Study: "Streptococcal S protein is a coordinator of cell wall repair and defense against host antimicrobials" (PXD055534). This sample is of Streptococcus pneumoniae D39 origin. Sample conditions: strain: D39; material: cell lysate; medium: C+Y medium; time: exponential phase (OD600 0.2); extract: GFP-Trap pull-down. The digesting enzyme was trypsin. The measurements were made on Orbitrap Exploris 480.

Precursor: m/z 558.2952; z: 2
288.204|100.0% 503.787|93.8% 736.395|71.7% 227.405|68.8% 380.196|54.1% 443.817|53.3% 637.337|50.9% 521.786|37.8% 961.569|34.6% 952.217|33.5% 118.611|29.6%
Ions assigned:
288.204,y2
380.196,b3
637.337,y5
736.395,y6
Possible identities:
1) LEHVAYDIR, probability 90%
Modified residues: none | Molecular formula: C50H78N14O15 | Backbone bonds with an ion: 3 of 8 | Protein match: alanine transaminase (SPD_1791, A0A0H2ZPC0) | Residues: 10-18 | Order taken from the database: L1-H3, A5-D7, I8-R9